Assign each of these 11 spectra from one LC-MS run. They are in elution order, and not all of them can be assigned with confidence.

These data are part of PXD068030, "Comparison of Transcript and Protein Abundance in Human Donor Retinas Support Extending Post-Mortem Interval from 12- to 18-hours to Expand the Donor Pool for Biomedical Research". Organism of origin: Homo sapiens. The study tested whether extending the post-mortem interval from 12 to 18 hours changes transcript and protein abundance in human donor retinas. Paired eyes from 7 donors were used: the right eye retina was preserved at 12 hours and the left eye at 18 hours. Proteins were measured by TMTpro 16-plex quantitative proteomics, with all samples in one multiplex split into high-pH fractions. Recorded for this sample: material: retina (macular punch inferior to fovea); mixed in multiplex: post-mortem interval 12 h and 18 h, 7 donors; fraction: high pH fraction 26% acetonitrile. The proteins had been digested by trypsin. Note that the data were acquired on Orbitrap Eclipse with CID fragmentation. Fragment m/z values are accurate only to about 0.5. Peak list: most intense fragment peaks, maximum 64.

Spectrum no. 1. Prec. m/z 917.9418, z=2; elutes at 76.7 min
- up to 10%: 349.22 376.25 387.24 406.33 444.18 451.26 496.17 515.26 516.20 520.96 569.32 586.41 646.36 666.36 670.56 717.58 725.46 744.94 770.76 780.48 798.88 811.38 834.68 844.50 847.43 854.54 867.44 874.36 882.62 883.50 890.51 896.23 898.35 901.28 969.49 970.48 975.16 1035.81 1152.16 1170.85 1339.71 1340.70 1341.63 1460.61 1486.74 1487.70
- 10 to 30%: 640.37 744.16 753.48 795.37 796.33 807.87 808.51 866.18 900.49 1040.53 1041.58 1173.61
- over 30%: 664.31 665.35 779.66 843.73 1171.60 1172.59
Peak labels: 349.22 y4; 496.17 y5; 664.31 y7; 795.37 y8; 376.25 b1; 811.38 b5; 898.35 b6; 969.49 b7; 1040.53 b8; 1171.60 b9; 1339.71 b11; 1486.74 b12; 646.36 y7-H2O; 665.35 y7 M+1; 796.33 y8 M+1; 970.48 b7 M+1; 1041.58 b8 M+1; 1172.59 b9 M+1; 1340.70 b11 M+1
Proposed sequence: (+304.21)-ASYGQSAAMPAFAGAM
P(correct): 0.99
Mods: a TMTpro tag on the N-terminus; Chemical formula: C74[13C]7H124N18[15N]2O24S2; Calculated mass: 1833.8714 Da; Intensity explained: 53%; Organism: Homo sapiens; Measured neutral mass: 1833.869 Da; Peptide ends: one end was not made by the enzyme; Residues whose order the peaks leave open: S2-Q5, P10-A11, A13-M16

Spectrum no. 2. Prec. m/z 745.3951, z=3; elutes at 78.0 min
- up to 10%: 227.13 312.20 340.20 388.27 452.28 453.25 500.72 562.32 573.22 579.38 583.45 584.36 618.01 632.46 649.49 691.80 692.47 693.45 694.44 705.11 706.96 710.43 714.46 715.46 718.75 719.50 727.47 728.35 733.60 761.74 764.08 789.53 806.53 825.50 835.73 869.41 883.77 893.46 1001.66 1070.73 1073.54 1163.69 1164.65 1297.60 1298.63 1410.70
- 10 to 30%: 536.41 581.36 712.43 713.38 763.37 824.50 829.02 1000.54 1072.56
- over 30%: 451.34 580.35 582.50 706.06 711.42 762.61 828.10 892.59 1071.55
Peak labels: 451.34 y1; 580.35 y2; 711.42 y3; 824.50 y4; 1163.69 y7; 582.50 y7(2+); 618.01 y8(2+); 869.41 b6; 1000.54 b7; 500.72 b7(2+); 1071.55 b8; 536.41 b8(2+); 1297.60 b10; 1410.70 b11; 706.06 b11(2+); 762.61 b12(2+); 828.10 b13(2+); 892.59 b14(2+); 562.32 y2-H2O; 693.45 y3-H2O; 806.53 y4-H2O; 649.49 b10(2+) or b4; 452.28 y1 M+1; 581.36 y2 M+1; 712.43 y3 M+1; 825.50 y4 M+1; 1001.66 b7 M+1; 1072.56 b8 M+1; 1164.65 y7 M+1; 1298.63 b10 M+1
Proposed sequence: (+304.21)-AGTN(+0.98)GYMAPEILMEK(+304.21)
P(correct): 0.85
Mods: a TMTpro tag on the N-terminus, deamidation on N4 and a TMTpro tag on K15; Chemical formula: C86[13C]14H162N18[15N]4O30S2; Calculated mass: 2233.1620 Da; Intensity explained: 79%; Organism: Homo sapiens; Measured neutral mass: 2233.163 Da; Residues whose order the peaks leave open: A1-Y6, P9-E10

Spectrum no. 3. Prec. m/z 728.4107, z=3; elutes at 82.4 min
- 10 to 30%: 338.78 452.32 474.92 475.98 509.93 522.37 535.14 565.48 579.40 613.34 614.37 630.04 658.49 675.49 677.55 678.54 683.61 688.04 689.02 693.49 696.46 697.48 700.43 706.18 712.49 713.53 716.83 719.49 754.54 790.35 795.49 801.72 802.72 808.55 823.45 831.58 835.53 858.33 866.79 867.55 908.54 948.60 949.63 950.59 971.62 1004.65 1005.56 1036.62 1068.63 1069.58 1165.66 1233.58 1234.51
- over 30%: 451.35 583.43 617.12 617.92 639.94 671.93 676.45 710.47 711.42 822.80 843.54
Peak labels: 451.35 y1; 522.37 y2; 579.40 y3; 676.45 y4; 338.78 y4(2+); 790.35 y5; 509.93 y7(2+); 696.46 b3; 795.49 b4; 908.54 b5; 1036.62 b6; 1165.66 b7; 583.43 b7(2+); 639.94 b8(2+); 697.48 b9(2+); 754.54 b10(2+); 831.58 b12(2+); 658.49 y4-H2O; 822.80 b12-H2O(2+); 452.32 y1 M+1; 677.55 y4 M+1
Proposed sequence: (+304.21)-N(+0.98)IYVLQELDNPGAK(+304.21)
P(correct): 0.95
Mods: a TMTpro tag on the N-terminus, deamidation on N1 and a TMTpro tag on K14; Chemical formula: C86[13C]14H161N19[15N]4O30; Calculated mass: 2182.2131 Da; Intensity explained: 39%; Organism: Homo sapiens; Measured neutral mass: 2182.210 Da; Residues whose order the peaks leave open: N1-Y3

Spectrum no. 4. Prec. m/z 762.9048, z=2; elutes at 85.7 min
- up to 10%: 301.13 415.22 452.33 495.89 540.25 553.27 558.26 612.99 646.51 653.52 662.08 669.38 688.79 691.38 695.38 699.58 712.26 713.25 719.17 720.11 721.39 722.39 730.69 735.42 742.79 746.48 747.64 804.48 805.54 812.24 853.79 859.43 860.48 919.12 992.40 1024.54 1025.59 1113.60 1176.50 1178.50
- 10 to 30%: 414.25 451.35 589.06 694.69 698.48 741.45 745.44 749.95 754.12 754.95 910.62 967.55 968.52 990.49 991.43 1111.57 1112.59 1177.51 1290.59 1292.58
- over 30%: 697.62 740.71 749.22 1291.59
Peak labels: 414.25 y4; 558.26 y6; 721.39 y7; 691.38 b3; 804.48 b4; 967.55 b5; 1024.54 b6; 1111.57 b7; 540.25 y6-H2O; 754.12 parent-H2O(2+); 415.22 y4 M+1; 968.52 b5 M+1
Proposed sequence: (+304.21)-AWELYGSPNAL
P(correct): 0.80
Measured neutral mass: 1523.795 Da

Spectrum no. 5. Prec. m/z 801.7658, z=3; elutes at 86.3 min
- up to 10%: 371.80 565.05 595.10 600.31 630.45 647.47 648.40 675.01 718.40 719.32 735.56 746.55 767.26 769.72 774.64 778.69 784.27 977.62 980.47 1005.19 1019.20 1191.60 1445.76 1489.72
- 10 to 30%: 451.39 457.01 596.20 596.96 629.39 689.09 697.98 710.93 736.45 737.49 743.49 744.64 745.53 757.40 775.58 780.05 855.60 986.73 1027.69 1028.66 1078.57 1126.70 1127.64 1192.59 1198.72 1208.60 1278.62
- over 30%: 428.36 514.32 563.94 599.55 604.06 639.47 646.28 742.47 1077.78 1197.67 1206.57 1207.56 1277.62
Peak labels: 718.40 y7; 1206.57 y11; 604.06 y11(2+); 1277.62 y12; 639.47 y12(2+); 689.09 y13(2+); 629.39 b4; 742.47 b5; 371.80 b5(2+); 855.60 b6; 428.36 b6(2+); 1027.69 b8; 514.32 b8(2+); 1126.70 b9; 563.94 b9(2+); 1197.67 b10; 599.55 b10(2+); 986.73 b17(2+); 1077.78 b19-H2O(2+); 743.49 b5 M+1; 1028.66 b8 M+1; 1127.64 b9 M+1; 1198.72 b10 M+1; 1207.56 y11 M+1; 1278.62 y12 M+1
Proposed sequence: (+304.21)-PGGLLLGDVAPN(+0.98)FEANTTVGR
P(correct): 0.40
Runners-up: (+304.21)-PGGLLLGDVAPNFEAN(+0.98)TTVGR (0.35)
Measured neutral mass: 2402.276 Da

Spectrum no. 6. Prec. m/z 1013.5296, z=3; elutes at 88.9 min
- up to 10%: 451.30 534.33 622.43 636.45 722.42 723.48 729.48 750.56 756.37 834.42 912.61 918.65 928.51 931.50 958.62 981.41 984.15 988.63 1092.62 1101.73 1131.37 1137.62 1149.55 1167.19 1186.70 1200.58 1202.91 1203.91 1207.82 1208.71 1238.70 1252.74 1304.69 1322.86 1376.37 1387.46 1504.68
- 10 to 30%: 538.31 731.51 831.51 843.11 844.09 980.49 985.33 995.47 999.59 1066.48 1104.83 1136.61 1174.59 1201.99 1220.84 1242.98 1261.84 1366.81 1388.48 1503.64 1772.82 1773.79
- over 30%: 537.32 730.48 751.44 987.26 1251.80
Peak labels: 537.32 y5; 636.45 y6; 534.33 b3; 730.48 b5; 928.51 b7; 999.59 b8; 1238.70 b11; 1366.81 b13; 1201.99 b22(2+); 1251.80 b23(2+); 995.47 y9-NH3; 1149.55 b10-H2O; 1220.84 b11-H2O; 538.31 y5 M+1; 731.51 b5 M+1
Proposed sequence: (+304.21)-SAAPVPTAPAAGAPLMDFGNDFVPPAPR
P(correct): 0.90
Mods: a TMTpro tag on the N-terminus; Chemical formula: C132[13C]7H213N33[15N]2O39S; Calculated mass: 3037.5656 Da; Intensity explained: 41%; Organism: Homo sapiens; Measured neutral mass: 3037.567 Da; Peptide ends: one end was not made by the enzyme; Residues whose order the peaks leave open: S1-A3, P4-V5, P6-T7, P9-A11, G12-A13, P14-F22, P24-R28

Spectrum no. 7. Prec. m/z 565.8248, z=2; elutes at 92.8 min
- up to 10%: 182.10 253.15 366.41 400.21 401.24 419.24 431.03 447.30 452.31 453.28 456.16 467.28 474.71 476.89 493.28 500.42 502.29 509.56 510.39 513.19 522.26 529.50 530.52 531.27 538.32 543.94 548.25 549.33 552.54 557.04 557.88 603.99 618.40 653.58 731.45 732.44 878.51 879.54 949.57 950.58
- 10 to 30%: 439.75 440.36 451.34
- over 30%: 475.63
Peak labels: 182.10 y1; 253.15 y2; 400.21 y3; 731.45 b4; 878.51 b5; 949.57 b6; 557.04 parent-H2O(2+); 732.44 b4 M+1
Proposed sequence: (+304.21)-ALEIFAY
P(correct): 0.65
Measured neutral mass: 1129.635 Da

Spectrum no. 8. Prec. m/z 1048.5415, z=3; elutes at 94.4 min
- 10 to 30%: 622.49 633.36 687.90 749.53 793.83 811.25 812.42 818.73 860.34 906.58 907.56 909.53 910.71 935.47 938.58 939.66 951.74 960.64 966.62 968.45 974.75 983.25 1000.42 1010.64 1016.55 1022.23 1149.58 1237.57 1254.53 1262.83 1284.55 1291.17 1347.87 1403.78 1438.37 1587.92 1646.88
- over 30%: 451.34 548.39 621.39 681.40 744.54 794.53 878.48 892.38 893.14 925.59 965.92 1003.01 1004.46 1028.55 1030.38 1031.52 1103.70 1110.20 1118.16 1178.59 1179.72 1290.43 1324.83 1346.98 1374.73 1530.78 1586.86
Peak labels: 681.40 y6; 794.53 y7; 938.58 y9; 1254.53 y12; 633.36 b3; 960.64 b6; 1031.52 b7; 1178.59 b8; 1374.73 b10; 687.90 b10(2+); 1586.86 b12; 1003.01 b16(2+); 1103.70 b18(2+); 1324.83 b23(2+); 1438.37 b25(2+); 1237.57 y12-NH3; 939.66 y9 M+1; 1179.72 b8 M+1; 1587.92 b12 M+1
Proposed sequence: (+304.21)-QLSPTEAFPVLVGDMDNSGSLNAQVIH
P(correct): 0.90
Mods: a TMTpro tag on the N-terminus; Chemical formula: C131[13C]7H220N34[15N]2O45S; Calculated mass: 3142.5930 Da; Intensity explained: 31%; Organism: Homo sapiens; Measured neutral mass: 3142.603 Da; Peptide ends: one end was not made by the enzyme; Residues whose order the peaks leave open: Q1-S3, P4-E6, P9-V10, L11-V12, G13-M15, N17-S18, G19-S20, N22-A23, Q24-V25, I26-H27

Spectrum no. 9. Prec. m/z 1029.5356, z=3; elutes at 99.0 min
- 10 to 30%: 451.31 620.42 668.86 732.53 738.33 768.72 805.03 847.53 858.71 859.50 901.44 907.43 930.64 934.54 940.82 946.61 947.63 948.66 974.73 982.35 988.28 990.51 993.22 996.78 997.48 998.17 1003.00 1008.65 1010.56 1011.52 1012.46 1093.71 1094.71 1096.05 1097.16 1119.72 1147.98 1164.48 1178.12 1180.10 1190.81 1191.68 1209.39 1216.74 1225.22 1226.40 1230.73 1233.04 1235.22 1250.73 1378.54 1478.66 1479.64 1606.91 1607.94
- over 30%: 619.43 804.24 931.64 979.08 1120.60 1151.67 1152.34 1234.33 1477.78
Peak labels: 451.31 y1; 619.43 y3; 732.53 y4; 847.53 y5; 946.61 y6; 1093.71 y7; 738.33 b4; 934.54 b6; 1120.60 b7; 1378.54 b9; 1477.78 b10; 940.82 b14(2+); 997.48 b15(2+); 1234.33 b19(2+); 974.73 y15-H2O(2+); 931.64 b14-H2O(2+); 1225.22 b19-H2O(2+); 620.42 y3 M+1; 1094.71 y7 M+1; 1478.66 b10 M+1
Proposed sequence: (+304.21)-C(+57.02)GESPVWEEVSN(+0.98)SLLFVDIPAK(+304.21) at M+1
P(correct): 0.90
Mods: a TMTpro tag on the N-terminus, carbamidomethylation on C1, deamidation on N12 and a TMTpro tag on K22; Chemical formula: C127[13C]14H219N27[15N]4O43S; Calculated mass: 3084.5975 Da; Intensity explained: 41%; Organism: Homo sapiens; Measured neutral mass: 3085.585 Da (M+1 peak); Residues whose order the peaks leave open: C1-S4, P5-V6, S11-L14, P20-A21

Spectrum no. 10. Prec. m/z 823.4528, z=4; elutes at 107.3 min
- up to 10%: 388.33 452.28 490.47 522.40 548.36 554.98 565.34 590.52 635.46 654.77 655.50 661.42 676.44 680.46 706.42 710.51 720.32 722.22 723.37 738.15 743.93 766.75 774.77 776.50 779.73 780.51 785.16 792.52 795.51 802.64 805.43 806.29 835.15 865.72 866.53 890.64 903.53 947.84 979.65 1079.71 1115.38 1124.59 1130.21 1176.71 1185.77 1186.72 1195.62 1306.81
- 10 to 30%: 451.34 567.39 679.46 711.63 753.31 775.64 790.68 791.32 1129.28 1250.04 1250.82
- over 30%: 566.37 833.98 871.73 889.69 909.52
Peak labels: 451.34 y1; 566.37 y2; 679.46 y3; 871.73 y12(2+); 866.53 b2; 979.65 b3; 654.77 b6(2+); 711.63 b7(2+); 889.69 b10(2+); 1079.71 b13(2+); 1129.28 b14(2+); 1185.77 b15(2+); 1250.04 b16(2+); 1306.81 b17(2+); 548.36 y2-H2O; 661.42 y3-H2O; 903.53 y5-H2O; 775.64 b8(2+) or y4-NH3; 452.28 y1 M+1; 567.39 y2 M+1; 680.46 y3 M+1
Proposed sequence: (+304.21)-EK(+304.21)IEAELQDIC(+47.98)NDVLELLDK(+304.21)
P(correct): 0.85
Mods: a TMTpro tag on the N-terminus, a TMTpro tag on K2, trioxidation on C11 and a TMTpro tag on K20; Chemical formula: C124[13C]21H243N27[15N]6O49S; Calculated mass: 3289.7785 Da; Intensity explained: 54%; Organism: Homo sapiens; Measured neutral mass: 3289.782 Da; Residues whose order the peaks leave open: E1-K2, E4-E6, D9-I10, C11-D13

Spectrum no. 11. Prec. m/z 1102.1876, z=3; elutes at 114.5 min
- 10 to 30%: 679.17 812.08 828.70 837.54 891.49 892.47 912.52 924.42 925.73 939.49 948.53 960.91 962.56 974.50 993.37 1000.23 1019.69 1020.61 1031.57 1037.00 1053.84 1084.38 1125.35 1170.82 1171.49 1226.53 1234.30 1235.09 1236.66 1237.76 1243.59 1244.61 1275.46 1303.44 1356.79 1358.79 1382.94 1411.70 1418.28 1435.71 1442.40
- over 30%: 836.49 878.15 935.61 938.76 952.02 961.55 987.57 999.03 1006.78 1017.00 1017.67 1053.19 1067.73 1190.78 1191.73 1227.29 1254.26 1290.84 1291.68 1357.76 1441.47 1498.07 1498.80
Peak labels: 924.42 y7; 1084.38 y8; 1171.49 y9; 1435.71 y11; 828.70 b11(2+); 878.15 b12(2+); 935.61 b13(2+); 1017.00 b14(2+); 1067.73 b15(2+); 1226.53 b18(2+); 1290.84 b19(2+); 1441.47 b21(2+); 1498.07 b22(2+)
Proposed sequence: (+304.21)-EIGLWFHPEELVDYTSC(+57.02)AQN(+0.98)WIYE
P(correct): 0.75
Runners-up: (+304.21)-EIGLWFHPEELVDYTSC(+57.02)AQ(+0.98)NWIYE (0.10)
Organism: Homo sapiens; Measured neutral mass: 3303.541 Da